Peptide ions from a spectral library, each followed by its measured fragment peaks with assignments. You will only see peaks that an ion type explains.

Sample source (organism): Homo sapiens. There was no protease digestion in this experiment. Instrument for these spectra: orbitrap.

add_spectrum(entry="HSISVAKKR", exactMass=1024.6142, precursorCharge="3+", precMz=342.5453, mass=np.array([1025.622, 110.072, 502.346, 688.449, 72.082, 431.310, 407.204, 425.215, 303.214, 175.119, 888.562, 173.129, 225.098, 506.272, 338.182, 524.285, 84.081, 601.416, 201.123, 485.320, 216.158, 207.646, 86.097, 200.140, 301.212, 401.271, 183.113, 595.323, 270.145, 414.284, 288.156, 320.173, 496.290, 207.088, 577.312, 112.088, 435.778, 197.104]), I=np.array([999, 679, 645, 352, 349, 329, 247, 241, 222, 220, 206, 197, 135, 104, 85, 68, 66, 58, 54, 37, 37, 36, 34, 32, 26, 26, 25, 23, 22, 20, 20, 19, 18, 18, 14, 14, 11, 11]), assignment=["prec", "imm H", "y4", "y6", "imm V", "y3", "b4-H2O", "b4", "y2", "y1", "y8", "SI-CO internal", "b2", "b5-H2O", "b3", "b5", "imm K-NH3", "y5", "SI internal", "y4-NH3", "y3 2+", "y3-NH3 2+", "imm L/I", "AK internal", "y5 2+", "y7 2+", "SI-H2O internal", "b6", "SIS-H2O internal", "y3-NH3", "SIS internal", "b3-H2O", "a5", "b2-H2O", "b6-H2O", "imm R-NH3", "y8-H2O 2+", "a2"])
Confidence: almost certain, 99%

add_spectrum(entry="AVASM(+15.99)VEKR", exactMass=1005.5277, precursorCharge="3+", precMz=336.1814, mass=np.array([143.118, 307.683, 72.082, 836.432, 772.431, 765.393, 701.393, 531.325, 84.045, 84.082, 303.214, 175.120, 171.114, 432.257, 614.365, 818.420, 339.685, 102.056, 158.093, 678.361, 112.088, 306.112, 468.254]), I=np.array([999, 810, 772, 678, 629, 580, 437, 418, 387, 378, 280, 263, 233, 193, 187, 141, 136, 96, 89, 86, 75, 39, 32]), assignment=["a2", "y5-CH4SO 2+", "imm V", "y7", "y7-CH4SO", "y6", "y6-CH4SO", "y4", "imm E-H2O", "imm K-NH3", "y2", "y1", "b2", "y3", "y5-CH4SO", "y7-H2O", "y5 2+", "imm E", "y1-NH3", "y5", "imm R-NH3", "ASM(+15.99) internal", "y8 2+"])
Confidence: highly likely, 90%

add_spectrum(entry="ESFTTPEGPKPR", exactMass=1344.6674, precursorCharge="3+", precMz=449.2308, mass=np.array([780.438, 120.081, 881.489, 554.343, 683.386, 982.545, 863.477, 1129.602, 185.092, 102.056, 227.103, 203.103, 189.087, 175.122, 497.326, 199.072, 272.171, 199.108, 221.129, 231.115, 175.108, 249.124, 447.191, 1111.589, 217.082, 346.141, 112.087]), I=np.array([999, 363, 327, 251, 171, 138, 63, 48, 46, 40, 40, 34, 34, 33, 33, 32, 28, 27, 27, 26, 24, 20, 14, 13, 12, 12, 10]), assignment=["y7", "imm F", "y8", "y5", "y6", "y9", "y8-H2O", "y10", "TT-H2O internal", "a1", "PE internal", "TT internal", "a2", "y1", "y4", "b2-H2O", "y2", "TP internal", "FT-CO internal", "FT-H2O internal", "TT-CO internal", "FT internal", "b4-H2O", "y10-H2O", "b2", "b3-H2O", "imm R-NH3"])
Confidence: almost certain, 99%